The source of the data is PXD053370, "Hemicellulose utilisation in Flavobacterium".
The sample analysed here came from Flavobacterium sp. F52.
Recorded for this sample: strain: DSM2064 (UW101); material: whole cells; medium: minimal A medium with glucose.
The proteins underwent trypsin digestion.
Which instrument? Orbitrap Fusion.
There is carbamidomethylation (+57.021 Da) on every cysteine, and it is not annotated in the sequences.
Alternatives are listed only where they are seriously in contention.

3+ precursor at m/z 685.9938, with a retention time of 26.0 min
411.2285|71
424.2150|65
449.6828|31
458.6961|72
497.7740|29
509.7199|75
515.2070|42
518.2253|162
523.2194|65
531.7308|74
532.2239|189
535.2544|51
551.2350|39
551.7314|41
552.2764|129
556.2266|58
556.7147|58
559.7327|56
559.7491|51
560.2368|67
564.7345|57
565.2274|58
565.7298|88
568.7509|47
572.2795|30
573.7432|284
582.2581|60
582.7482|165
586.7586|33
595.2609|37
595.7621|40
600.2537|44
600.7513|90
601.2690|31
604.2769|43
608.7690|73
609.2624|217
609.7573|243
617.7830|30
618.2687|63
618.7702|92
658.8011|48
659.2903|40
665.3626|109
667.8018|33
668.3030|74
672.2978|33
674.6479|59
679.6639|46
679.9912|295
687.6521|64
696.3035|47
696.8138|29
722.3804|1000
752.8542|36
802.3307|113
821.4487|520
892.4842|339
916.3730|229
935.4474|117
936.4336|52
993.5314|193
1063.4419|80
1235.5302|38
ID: SVDRNN(+0.98)DNFTAVGIQYNK
Match confidence: 0.75
Other candidates: SVDRN(+0.98)NDNFTAVGIQYNK, probability 0.20
Precursor neutral mass: 2054.960 Da
Peaks accounted for, taking the likeliest candidate: 411.2285 y_7++, 424.2150 y_3+, 449.6828 b_8-H2O++, 458.6961 b_8++, 523.2194 b_9-H2O++, 532.2239 b_9++, 535.2544 y_4-NH3+, 552.2764 y_4+, 572.2795 b_5+, 573.7432 b_10-H2O++, 582.7482 b_10++, 609.2624 b_11-H2O++, 609.7573 b_11-NH3++, 618.2687 b_11++, 618.7702 b_11++ isotope, 658.8011 b_12-H2O++, 659.2903 b_12-NH3++, 665.3626 y_5+, 667.8018 b_12++, 679.9912 precursor-H2O+++, 696.3035 b_13++, 722.3804 y_6+, 752.8542 b_14++, 802.3307 b_7+, 821.4487 y_7+, 892.4842 y_8+, 916.3730 b_8+, 935.4474 y_16++, 993.5314 y_9+, 1063.4419 b_9+, 1235.5302 b_11+